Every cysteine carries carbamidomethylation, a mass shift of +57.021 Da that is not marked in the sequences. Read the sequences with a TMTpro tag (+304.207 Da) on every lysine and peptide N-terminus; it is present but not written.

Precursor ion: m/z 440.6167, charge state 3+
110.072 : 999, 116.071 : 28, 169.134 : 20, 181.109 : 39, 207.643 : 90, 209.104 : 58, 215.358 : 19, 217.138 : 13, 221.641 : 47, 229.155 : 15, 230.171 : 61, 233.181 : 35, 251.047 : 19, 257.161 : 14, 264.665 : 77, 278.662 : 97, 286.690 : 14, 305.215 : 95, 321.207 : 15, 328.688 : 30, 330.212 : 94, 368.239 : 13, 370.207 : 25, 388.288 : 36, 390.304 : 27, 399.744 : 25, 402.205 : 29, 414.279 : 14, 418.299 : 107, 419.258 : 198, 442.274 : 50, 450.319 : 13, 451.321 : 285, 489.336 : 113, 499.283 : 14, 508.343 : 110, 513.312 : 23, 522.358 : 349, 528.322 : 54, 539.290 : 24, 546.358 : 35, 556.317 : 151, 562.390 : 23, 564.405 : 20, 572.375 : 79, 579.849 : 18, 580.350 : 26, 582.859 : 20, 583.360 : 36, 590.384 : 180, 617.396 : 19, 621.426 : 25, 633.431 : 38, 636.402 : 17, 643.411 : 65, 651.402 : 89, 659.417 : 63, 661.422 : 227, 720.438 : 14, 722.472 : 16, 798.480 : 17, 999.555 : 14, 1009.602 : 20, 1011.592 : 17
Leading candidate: LATAHAK, confident
Modified residues: only the fixed ones
Theoretical neutral mass: 1318.8218 Da
Share of listed intensity explained: 62%
Backbone bonds with an ion: 6 of 6
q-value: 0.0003
Protein match: DNA replication licensing factor MCM3 (MCM3, P25205)
Organism: Homo sapiens
Precursor neutral mass: 1318.828 Da
Order not fixed by the main ion series: none
Peak identities:
imm. H	110.07
internal-AH-CO	181.11
internal-AH	209.10
intact tag	305.22
y3++	330.21
a1	390.30
b5++	399.74
b1	418.30
y1	451.32
b2	489.34
y2	522.36
a3	562.39
b3-H2O	572.38
b3	590.38
a4	633.43
b4-H2O	643.41
y3	659.42
b4	661.42
b5	798.48

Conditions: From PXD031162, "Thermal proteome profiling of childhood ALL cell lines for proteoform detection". Species of origin: Homo sapiens. The sample: material: cells; health: childhood B cell precursor acute lymphoblastic leukemia; extract: soluble protein after heat treatment; fraction: 57. Proteins were cut into peptides with trypsin. The mass spectrometer used was Q Exactive HF, with HCD as the fragmentation method.